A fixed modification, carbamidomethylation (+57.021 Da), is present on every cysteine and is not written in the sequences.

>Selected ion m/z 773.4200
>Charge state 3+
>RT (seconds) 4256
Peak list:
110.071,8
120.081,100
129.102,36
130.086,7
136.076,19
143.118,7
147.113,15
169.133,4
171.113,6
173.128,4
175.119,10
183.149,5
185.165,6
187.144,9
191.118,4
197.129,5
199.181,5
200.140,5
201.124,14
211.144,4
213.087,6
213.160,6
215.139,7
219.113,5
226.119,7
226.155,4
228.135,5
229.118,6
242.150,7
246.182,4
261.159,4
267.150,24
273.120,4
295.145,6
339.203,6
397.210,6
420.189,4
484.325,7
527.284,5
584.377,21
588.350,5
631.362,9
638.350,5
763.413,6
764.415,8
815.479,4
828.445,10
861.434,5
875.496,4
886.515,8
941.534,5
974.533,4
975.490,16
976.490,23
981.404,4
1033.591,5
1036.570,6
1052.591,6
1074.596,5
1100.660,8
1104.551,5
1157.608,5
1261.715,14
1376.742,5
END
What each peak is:
120.081,imm(F)
129.102,y1-H2O
130.086,y1-NH3
147.113,y1
246.182,y2
339.203,int(PQI)
584.377,y5
588.350,b5
815.479,b7
828.445,y7
886.515,b8
941.534,y8
1033.591,b9
1157.608,y10
Peptide: KFAQILNAFQDTIEDPQIVK
Conf.: 0.99
Modifications: none; Elemental formula: C106H168N26O32; Theoretical neutral mass: 2317.2318 Da; Explained intensity: 39%; Residues whose order the peaks leave open: K1-I5, L6-N7, D11-T12, E14-D15, P16-I18

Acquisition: Proteins were subjected to digestion with trypsin. Acquisition details: instrument Orbitrap Exploris 480, fragmentation HCD.